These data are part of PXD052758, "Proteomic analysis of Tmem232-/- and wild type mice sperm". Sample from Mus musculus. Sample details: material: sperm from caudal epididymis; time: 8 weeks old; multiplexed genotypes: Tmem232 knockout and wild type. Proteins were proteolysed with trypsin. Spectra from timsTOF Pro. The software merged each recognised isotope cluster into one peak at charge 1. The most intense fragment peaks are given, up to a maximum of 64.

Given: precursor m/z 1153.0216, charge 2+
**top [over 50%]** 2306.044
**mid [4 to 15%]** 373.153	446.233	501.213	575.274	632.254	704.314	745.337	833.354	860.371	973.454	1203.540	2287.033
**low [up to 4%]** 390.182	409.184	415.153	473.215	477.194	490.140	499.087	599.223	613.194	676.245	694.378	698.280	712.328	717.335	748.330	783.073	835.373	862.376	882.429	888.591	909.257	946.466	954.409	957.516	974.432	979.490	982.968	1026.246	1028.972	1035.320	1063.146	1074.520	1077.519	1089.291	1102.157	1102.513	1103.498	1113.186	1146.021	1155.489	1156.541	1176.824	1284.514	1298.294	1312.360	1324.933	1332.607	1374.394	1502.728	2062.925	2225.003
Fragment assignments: 446.233 y4, 575.274 y5, 704.314 y6, 833.354 y7, 946.466 y8, 1074.520 y9, 1203.540 y10, 1332.607 y11, 373.153 b3, 501.213 b4, 632.254 b5, 745.337 b6, 860.371 b7, 973.454 b8, 473.215 a4
Call: (+26)-M(ox)AQQMLDLEEQLEEEEAAR (0.90)
Precursor mass error: +1.6 ppm | Explained intensity: 32% | Bond coverage: 13 of 18